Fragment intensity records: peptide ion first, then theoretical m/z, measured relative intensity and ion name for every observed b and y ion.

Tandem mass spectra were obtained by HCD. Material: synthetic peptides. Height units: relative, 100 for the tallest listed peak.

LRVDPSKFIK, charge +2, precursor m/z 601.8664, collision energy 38
147.113 : 43 (y1) | 260.197 : 27 (y2) | 270.192 : 6 (b2) | 369.261 : 3 (b3) | 407.265 : 7 (y3)
472.272 : 23 (b8^2+) | 484.288 : 100 (b4) | 528.814 : 5 (b9^2+) | 581.341 : 6 (b5) | 668.373 : 37 (b6)
719.445 : 7 (y6) | 796.468 : 34 (b7) | 943.536 : 15 (b8) | 1056.620 : 2 (b9)

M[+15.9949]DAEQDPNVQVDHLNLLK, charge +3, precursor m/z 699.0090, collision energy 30
147.113 : 25 (y1) | 260.197 : 17 (y2) | 263.070 : 66 (b2) | 334.107 : 42 (b3) | 463.149 : 12 (b4)
476.285 : 3 (y8^2+) | 487.324 : 5 (y4) | 589.848 : 8 (y10^2+) | 591.208 : 3 (b5) | 600.408 : 4 (y5)
695.396 : 100 (y12^2+) | 706.235 : 15 (b6) | 737.467 : 17 (y6) | 752.910 : 31 (y13^2+) | 816.939 : 16 (y14^2+)
852.494 : 24 (y7) | 881.460 : 16 (y15^2+) | 916.979 : 15 (y16^2+) | 917.331 : 4 (b8) | 951.562 : 25 (y8)
974.492 : 3 (y17^2+) | 1079.621 : 27 (y9) | 1178.689 : 8 (y10) | 1389.785 : 14 (y12)

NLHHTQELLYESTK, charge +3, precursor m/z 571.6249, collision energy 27
147.113 : 6 (y1) | 228.134 : 11 (b2) | 248.160 : 6 (y2) | 251.630 : 1 (b4^2+) | 302.154 : 4 (b5^2+)
314.153 : 7 (y5^2+) | 335.193 : 18 (y3) | 365.193 : 6 (b3) | 366.183 : 26 (b6^2+) | 370.695 : 9 (y6^2+)
427.237 : 4 (y7^2+) | 430.704 : 100 (b7^2+) | 464.235 : 22 (y4) | 487.246 : 83 (b8^2+) | 491.758 : 1 (y8^2+)
502.252 : 9 (b4) | 543.788 : 23 (b9^2+) | 555.787 : 2 (y9^2+) | 603.300 : 7 (b5) | 606.311 : 3 (y10^2+)
625.320 : 4 (b10^2+) | 627.298 : 93 (y5) | 674.841 : 14 (y11^2+) | 689.841 : 5 (b11^2+) | 731.358 : 5 (b6)
733.357 : 1 (b12^2+) | 740.383 : 78 (y6) | 743.370 : 73 (y12^2+) | 799.912 : 6 (y13^2+) | 853.467 : 27 (y7)
860.401 : 20 (b7) | 973.485 : 14 (b8) | 982.509 : 21 (y8) | 1086.569 : 5 (b9) | 1110.568 : 2 (y9)
1211.615 : 5 (y10) | 1348.674 : 1 (y11)